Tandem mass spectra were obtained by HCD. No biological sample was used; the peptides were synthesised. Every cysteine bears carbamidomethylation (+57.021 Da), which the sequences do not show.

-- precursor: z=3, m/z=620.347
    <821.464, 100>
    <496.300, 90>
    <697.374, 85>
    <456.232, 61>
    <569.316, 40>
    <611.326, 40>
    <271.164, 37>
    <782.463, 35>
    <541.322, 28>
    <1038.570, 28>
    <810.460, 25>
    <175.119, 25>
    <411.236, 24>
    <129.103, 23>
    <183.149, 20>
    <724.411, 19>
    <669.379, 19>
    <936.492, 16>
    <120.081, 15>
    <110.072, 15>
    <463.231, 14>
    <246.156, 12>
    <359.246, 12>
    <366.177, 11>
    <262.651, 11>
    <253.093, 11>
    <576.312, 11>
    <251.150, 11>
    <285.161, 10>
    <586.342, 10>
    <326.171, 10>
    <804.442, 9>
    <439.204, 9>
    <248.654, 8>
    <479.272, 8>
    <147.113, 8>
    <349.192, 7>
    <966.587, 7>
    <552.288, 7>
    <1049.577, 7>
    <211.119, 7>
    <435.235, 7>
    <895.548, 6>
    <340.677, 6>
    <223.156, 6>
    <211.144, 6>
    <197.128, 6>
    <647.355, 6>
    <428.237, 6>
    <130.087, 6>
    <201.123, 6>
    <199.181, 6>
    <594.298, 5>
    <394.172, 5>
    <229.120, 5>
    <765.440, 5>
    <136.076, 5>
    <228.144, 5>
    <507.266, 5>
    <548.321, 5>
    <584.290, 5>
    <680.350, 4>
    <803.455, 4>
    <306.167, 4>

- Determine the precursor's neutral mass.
  M = (m/z − 1.00728) × 3 = 1858.019 Da.

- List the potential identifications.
  ARNNIQILDPLDHIAR (confidence 99%)

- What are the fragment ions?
  110.072 = H immonium; 175.119 = y1; 183.149 = internal PL-CO; 201.123 = internal LD-CO; 211.119 = b2-NH3; 211.144 = internal PL; 223.156 = internal HI-CO; 228.144 = b2; 229.120 = internal LD; 246.156 = y2; 248.654 = y4++; 251.150 = internal HI; 253.093 = internal DH; 285.161 = b5++; 306.167 = y5++; 326.171 = internal LDP; 340.677 = b6-NH3++; 349.192 = b6++; 366.177 = internal LDH; 411.236 = y7++; 428.237 = a4; 439.204 = b4-NH3; 456.232 = b4; 463.231 = internal PLDH; 479.272 = y4-NH3; 496.300 = y4; 541.322 = a5; 552.288 = b5-NH3; 569.316 = b5; 576.312 = internal PLDHI; 594.298 = y5-NH3; 611.326 = y5; 647.355 = internal PLDHIA; 669.379 = a6; 680.350 = b6-NH3; 697.374 = b6; 724.411 = y6; 782.463 = a7; 803.455 = y7-H2O; 804.442 = y7-NH3; 810.460 = b7; 821.464 = y7; 936.492 = y8; 1038.570 = b9; 1049.577 = y9